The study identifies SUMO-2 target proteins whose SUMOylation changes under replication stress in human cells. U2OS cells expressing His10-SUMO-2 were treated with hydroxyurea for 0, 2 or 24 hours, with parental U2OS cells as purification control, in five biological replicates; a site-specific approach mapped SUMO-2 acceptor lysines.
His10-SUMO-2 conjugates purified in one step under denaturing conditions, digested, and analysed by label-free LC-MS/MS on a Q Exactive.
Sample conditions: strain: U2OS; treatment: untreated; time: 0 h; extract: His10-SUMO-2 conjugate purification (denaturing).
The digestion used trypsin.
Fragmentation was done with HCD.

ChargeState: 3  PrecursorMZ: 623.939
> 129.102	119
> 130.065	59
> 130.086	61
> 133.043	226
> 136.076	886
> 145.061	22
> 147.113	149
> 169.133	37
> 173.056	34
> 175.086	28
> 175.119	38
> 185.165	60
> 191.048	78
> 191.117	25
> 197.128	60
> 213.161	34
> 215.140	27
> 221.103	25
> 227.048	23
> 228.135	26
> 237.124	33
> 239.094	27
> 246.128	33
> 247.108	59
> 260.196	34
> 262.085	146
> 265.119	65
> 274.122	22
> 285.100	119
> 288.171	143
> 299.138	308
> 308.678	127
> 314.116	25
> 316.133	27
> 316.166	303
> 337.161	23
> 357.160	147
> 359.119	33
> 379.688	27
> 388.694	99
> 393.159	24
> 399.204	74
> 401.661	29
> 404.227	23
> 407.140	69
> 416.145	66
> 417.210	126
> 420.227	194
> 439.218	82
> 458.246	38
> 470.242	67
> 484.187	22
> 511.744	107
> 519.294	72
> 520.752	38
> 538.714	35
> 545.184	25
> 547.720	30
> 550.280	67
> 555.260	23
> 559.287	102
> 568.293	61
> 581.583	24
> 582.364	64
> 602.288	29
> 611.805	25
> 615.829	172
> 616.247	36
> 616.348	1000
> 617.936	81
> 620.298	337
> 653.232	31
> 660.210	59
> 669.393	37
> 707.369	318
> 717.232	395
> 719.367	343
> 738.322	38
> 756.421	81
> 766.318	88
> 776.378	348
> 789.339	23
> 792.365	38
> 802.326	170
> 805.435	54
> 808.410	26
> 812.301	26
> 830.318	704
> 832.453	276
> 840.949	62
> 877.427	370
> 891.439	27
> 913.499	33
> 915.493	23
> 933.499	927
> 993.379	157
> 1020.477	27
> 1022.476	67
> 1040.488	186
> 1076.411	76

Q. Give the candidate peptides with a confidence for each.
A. M[Oxidation]HMEDGIYTC[Carbamidomethyl]PVC[Carbamidomethyl]IK
Probability correct: 95%

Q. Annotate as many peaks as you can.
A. 147.11 [y1], 260.20 [y2], 420.23 [y3], 519.29 [y4], 616.35 [y5], 308.68 [y5^2], 776.38 [y6], 388.69 [y6^2], 877.43 [y7], 439.22 [y7^2], 1040.49 [y8], 520.75 [y8^2], 285.10 [b2], 416.15 [b3], 545.18 [b4], 660.21 [b5], 717.23 [b6], 359.12 [b6^2], 830.32 [b7], 993.38 [b8], 547.72 [b9^2], 129.10 [y1-H2O], 130.09 [y1-NH3], 1022.48 [y8-H2O], 511.74 [y8-H2O^2], 221.10 [b2-CH4SO], 653.23 [b6-CH4SO], 766.32 [b7-CH4SO], 812.30 [b7-H2O], 1076.41 [b9-H2O], 538.71 [b9-H2O^2], 802.33 [a7], 617.94 [p-H2O^3], 145.06 [int DG-CO], 169.13 [int PV-CO], 173.06 [int DG], 197.13 [int PV], 237.12 [int YT-CO], 246.13 [int C[Carbamidomethyl]I-CO], 247.11 [int YT-H2O], 262.09 [int TC[Carbamidomethyl]], 265.12 [int YT], 274.12 [int C[Carbamidomethyl]I], 357.16 [int C[Carbamidomethyl]PV], 470.24 [int PVC[Carbamidomethyl]I], 133.04 [immonium C(cam)], 136.08 [immonium Y]

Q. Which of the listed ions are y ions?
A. y1, y2, y3, y4, y5, y6, y7 and y8.

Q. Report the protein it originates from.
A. Zinc finger protein Rlf (RLF, Q13129), residues 575 to 589.

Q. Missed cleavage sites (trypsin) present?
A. None present.